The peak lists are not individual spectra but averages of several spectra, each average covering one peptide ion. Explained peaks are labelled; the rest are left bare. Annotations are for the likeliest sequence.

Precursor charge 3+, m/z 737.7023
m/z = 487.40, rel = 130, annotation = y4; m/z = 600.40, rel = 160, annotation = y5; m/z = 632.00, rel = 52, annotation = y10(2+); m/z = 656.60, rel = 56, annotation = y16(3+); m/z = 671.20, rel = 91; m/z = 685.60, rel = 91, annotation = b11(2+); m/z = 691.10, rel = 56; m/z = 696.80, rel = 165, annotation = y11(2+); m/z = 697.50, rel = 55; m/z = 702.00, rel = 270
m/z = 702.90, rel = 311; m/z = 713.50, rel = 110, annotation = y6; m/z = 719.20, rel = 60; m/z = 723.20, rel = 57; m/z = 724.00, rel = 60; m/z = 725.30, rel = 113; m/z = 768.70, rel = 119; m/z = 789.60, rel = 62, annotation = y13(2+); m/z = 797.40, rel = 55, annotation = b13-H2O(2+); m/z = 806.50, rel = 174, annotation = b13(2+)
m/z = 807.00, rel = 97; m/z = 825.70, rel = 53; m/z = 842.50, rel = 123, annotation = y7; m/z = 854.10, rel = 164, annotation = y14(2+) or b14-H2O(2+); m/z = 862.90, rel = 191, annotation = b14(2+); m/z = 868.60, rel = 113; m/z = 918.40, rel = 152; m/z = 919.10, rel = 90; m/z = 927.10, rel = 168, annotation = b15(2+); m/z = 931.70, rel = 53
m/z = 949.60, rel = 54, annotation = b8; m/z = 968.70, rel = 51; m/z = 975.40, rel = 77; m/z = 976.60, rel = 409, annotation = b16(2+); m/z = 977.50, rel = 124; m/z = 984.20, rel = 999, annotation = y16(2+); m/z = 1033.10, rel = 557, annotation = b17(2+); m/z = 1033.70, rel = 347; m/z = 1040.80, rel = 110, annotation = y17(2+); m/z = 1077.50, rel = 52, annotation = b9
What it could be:
* MLMEEDAEKYEELLQVIK (confidence 99%)
Formula: C97H159N21O33S2
Bonds covered: 13 of 17
Source protein: NADPH-dependent 3-demethoxyubiquinone 3-hydroxylase, mitochondrial (Coq7, Q63619)
Protein positions: 155-172
Taxon: Rattus norvegicus
Order taken from the database: M3-E5, D6-A7, Y10-E11

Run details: The sample derives from Rattus norvegicus. Fragmentation by CID. Low-resolution MS/MS; allow 0.5 m/z on fragment masses.